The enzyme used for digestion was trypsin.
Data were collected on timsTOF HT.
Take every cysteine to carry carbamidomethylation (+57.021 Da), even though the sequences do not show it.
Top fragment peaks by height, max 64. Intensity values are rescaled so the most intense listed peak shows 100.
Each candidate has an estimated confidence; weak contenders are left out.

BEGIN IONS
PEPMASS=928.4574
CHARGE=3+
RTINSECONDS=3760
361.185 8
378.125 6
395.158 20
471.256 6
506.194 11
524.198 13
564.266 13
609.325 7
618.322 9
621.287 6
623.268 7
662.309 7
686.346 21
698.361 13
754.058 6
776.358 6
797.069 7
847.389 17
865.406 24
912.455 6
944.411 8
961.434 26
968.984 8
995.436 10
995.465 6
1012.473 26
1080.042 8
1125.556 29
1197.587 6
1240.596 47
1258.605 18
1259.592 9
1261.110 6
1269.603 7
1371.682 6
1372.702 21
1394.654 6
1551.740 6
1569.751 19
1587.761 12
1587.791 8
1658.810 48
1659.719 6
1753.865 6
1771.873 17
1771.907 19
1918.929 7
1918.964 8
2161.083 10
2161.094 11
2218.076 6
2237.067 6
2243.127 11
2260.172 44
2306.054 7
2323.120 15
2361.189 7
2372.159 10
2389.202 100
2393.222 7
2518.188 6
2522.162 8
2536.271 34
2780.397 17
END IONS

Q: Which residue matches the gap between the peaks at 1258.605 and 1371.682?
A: The match is leucine or isoleucine (L/I): gap 113.077, residue mass 113.084.

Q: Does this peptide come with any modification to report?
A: Nope.

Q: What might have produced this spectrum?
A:
1) VFNVSDNANPSLISEAIFNKVEFND: very strong, 99%

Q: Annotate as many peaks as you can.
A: 361.185 = b3 | 378.125 = y3-NH3 | 395.158 = y3 | 471.256 = int. NKVE | 506.194 = y4-H2O | 524.198 = y4 | 623.268 = y5 | 662.309 = b6 | 776.358 = b7 | 847.389 = b8 | 865.406 = y7 | 944.411 = b9-NH3 | 961.434 = b9 | 968.984 = y17(2+) | 995.436 = y8-NH3 | 1012.473 = y8 | 1125.556 = y9 | 1240.596 = b12-H2O | 1258.605 = b12 | 1371.682 = b13 | 1394.654 = y12-H2O | 1569.751 = b15-H2O | 1587.761 = b15 | 1658.810 = b16 | 1753.865 = b17-H2O | 1771.873 = b17 | 1918.964 = b18 | 2161.094 = b20 | 2237.067 = y20 | 2243.127 = b21-NH3 | 2260.172 = b21 | 2372.159 = b22-NH3 | 2389.202 = b22 | 2536.271 = b23

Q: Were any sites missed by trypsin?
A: 1 (after K20).

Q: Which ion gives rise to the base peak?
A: m/z 2389.202 is b22: the first 22 residues (VFNVSDNANPSLISEAIFNKVE), charge 1+.

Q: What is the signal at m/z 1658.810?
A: The signal at m/z 1658.810 is annotated b16: the first 16 residues (VFNVSDNANPSLISEA), charge 1+.

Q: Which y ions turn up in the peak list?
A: y3, y4, y5, y7, y8, y9, y17 and y20.